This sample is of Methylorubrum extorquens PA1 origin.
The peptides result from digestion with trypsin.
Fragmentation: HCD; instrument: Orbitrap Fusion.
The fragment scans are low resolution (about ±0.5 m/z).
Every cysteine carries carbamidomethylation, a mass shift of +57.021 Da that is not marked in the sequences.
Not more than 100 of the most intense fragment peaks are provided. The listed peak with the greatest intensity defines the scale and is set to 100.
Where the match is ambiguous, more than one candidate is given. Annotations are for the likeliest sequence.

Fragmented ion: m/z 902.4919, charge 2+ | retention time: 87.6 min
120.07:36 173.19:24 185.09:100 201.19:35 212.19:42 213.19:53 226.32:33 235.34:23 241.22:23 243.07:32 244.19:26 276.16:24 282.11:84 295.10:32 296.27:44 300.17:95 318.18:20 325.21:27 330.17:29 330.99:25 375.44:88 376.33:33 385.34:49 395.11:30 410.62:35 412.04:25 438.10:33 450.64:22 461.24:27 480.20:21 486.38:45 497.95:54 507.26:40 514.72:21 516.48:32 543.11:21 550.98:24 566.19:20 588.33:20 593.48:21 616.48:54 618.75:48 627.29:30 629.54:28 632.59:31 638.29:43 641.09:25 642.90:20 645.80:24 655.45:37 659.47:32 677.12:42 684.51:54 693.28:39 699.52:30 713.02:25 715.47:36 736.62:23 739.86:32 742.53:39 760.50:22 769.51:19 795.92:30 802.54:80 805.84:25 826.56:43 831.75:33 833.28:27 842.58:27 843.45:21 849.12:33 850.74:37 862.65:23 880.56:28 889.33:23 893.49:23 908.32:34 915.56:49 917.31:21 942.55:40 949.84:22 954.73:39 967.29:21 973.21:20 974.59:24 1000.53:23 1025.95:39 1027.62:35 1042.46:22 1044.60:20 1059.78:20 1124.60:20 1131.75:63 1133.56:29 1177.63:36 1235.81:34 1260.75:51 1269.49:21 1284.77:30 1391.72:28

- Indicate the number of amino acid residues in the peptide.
  It has 16 residues.

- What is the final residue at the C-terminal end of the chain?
  Lysine (K)

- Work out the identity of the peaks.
    185.09 a2
  213.19 b2
  276.16 y2
  300.17 b3
  375.44 y3
  616.48 y5
  655.45 b6-H2O
  715.47 y6
  742.53 b7-H2O
  760.50 b7
  802.54 y7
  889.33 b8
  893.49 precursor-H2O 2+
  915.56 y8
  1044.60 y9
  1131.75 y10
  1260.75 y11
  1391.72 y12

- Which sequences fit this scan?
  VLSLMESEISVLQVEK [99%]

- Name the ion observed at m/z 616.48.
  The peak at m/z 616.48 is assigned to y5, which represents the last 5 residues (LQVEK), charge 1+.

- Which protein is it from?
  Lon protease (lon, A0AAX3WQH4), residues 203 to 218.

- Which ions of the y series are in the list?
  y2, y3, y5, y6, y7, y8, y9, y10, y11 and y12.

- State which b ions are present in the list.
  b2, b3, b7 and b8.